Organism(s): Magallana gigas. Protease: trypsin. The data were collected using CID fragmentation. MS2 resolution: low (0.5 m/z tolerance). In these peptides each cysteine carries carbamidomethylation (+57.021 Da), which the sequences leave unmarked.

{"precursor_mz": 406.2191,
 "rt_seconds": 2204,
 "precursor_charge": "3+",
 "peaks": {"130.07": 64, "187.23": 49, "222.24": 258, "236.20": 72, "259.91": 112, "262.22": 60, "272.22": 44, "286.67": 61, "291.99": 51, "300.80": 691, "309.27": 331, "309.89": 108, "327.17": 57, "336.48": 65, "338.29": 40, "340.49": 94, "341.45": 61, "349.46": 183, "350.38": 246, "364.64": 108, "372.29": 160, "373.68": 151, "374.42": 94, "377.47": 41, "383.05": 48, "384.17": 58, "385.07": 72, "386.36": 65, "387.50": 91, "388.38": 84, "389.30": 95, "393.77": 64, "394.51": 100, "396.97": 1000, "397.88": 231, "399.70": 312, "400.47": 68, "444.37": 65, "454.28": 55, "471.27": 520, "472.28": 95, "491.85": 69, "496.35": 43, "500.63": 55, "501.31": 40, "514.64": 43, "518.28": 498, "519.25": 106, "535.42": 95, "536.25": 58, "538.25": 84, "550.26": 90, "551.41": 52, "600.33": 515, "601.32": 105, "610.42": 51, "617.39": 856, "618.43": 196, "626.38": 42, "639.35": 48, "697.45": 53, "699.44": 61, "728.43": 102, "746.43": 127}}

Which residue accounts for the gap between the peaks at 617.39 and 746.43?
A residue mass of 129.04, that of glutamate (E), matches the observed gap of 129.04.

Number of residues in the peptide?
The peptide has 10 residues.

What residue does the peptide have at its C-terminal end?
K, that is, lysine.

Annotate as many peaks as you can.
130.07,y1-NH3
236.20,b4 2+
259.91,y4 2+
300.80,b5 2+
309.27,y5 2+
350.38,b6 2+
372.29,b3 or y3-NH3
373.68,y6 2+
389.30,y3
454.28,b4-NH3
471.27,b4
472.28,b4 isotope
501.31,y4-NH3
518.28,y4
519.25,y4 isotope
600.33,b5
601.32,b5 isotope
617.39,y5
618.43,y5 isotope
699.44,b6
728.43,y6-H2O
746.43,y6

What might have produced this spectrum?
KDQVEVEELK
Reliability: 99%